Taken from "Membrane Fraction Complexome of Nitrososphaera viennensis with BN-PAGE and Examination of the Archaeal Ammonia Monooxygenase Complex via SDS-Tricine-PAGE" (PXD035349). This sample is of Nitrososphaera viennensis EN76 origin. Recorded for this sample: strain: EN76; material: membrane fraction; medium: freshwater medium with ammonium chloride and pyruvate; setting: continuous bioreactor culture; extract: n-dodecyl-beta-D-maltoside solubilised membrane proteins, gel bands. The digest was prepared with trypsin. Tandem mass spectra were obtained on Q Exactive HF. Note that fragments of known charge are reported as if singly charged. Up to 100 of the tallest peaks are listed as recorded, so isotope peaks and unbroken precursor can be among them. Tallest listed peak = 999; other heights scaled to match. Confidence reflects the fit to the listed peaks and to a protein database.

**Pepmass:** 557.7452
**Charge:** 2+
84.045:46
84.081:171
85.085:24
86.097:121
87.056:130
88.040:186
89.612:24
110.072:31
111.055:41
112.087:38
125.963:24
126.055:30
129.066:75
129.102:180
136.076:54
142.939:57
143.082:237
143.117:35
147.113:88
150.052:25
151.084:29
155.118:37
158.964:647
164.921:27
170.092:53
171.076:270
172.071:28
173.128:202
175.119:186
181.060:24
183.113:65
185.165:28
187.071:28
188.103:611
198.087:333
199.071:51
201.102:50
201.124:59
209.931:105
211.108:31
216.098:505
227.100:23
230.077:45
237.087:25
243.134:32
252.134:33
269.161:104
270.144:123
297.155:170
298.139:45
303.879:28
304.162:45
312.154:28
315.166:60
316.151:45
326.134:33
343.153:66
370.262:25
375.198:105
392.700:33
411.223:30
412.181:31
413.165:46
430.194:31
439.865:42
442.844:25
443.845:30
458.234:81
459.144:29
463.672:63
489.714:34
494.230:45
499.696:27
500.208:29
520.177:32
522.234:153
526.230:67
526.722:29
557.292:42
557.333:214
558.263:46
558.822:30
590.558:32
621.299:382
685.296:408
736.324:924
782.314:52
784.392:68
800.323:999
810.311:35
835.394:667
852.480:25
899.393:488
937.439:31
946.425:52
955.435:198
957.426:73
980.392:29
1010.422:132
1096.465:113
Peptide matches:
#1 NTVDYM[Oxidation]AER (very high, 99%)
Modified residues: oxidation on M6
Precursor error: -0.2 ppm
Explained intensity: 58%
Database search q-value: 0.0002
From protein: Putative digeranylgeranylglycerophospholipid reductase (NVIE_012510, A0A060HFV5)
Organism: Nitrososphaera viennensis
Neutral mass: 1113.476 Da
Order not shown by the fragments: N1-T2
Annotation:
* 84.045 = imm E-H2O
* 87.056 = a1+
* 88.040 = imm D
* 112.087 = imm R-NH3
* 136.076 = imm Y
* 175.119 = y1+
* 188.103 = a2+
* 198.087 = b2-H2O+
* 199.071 = b2-NH3+
* 216.098 = b2+
* 297.155 = b3-H2O+
* 298.139 = b3-NH3+
* 304.162 = y2+
* 315.166 = b3+
* 316.151 = internal TVD
* 343.153 = y5++
* 375.198 = y3+
* 412.181 = b4-H2O+
* 413.165 = b4-NH3+
* 430.194 = b4+
* 458.234 = y4-CH4SO+
* 522.234 = y4+
* 621.299 = y5-CH4SO+
* 685.296 = y5+
* 736.324 = y6-CH4SO+
* 782.314 = y6-H2O+
* 800.323 = y6+
* 835.394 = y7-CH4SO+
* 899.393 = y7+